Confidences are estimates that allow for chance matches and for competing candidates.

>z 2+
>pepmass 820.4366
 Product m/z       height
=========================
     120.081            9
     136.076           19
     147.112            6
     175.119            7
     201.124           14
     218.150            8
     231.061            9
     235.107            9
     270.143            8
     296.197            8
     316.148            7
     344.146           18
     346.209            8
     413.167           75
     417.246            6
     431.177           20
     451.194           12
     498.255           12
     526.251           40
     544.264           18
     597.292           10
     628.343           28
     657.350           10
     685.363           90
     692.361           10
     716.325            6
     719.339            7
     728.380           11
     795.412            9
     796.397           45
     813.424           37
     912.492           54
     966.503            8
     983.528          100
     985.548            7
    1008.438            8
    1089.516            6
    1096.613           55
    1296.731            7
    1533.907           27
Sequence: DDLSLIAVQGPNAQAK
Match confidence: firm
Formula: C70H118N20O25
Calculated monoisotopic mass: 1638.8577 Da
Intensity explained: 80%
Backbone bonds with an ion: 13 of 15
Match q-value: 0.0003
Neutral mass: 1638.859 Da
Order not shown by the fragments: P11-N12
Assigned peaks: 147.112 y1 | 201.124 y2-17 | 218.150 y2 | 231.061 b2 | 316.148 a3 | 344.146 b3 | 346.209 y3 | 413.167 b4-18 | 417.246 y4 | 431.177 b4 | 526.251 b5-18 | 544.264 b5 | 628.343 y6 | 657.350 b6 | 685.363 y7 | 728.380 b7 | 796.397 y8-17 | 813.424 y8 | 912.492 y9 | 966.503 y10-17 | 983.528 y10 | 1096.613 y11 | 1296.731 y13

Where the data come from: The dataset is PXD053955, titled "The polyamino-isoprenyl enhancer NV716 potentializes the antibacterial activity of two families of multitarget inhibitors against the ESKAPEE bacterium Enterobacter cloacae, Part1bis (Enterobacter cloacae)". Material from Enterobacter cloacae was analysed. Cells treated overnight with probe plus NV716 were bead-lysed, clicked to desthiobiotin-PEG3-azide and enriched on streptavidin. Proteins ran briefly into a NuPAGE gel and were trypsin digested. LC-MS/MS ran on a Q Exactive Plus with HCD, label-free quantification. The sample: strain: ATCC 23355; material: cell lysate; extract: streptavidin enrichment of click-labelled proteins. The digestion used trypsin. For these measurements the instrument was Q Exactive Plus. Charge deconvolution was applied to those fragments whose charge was readable.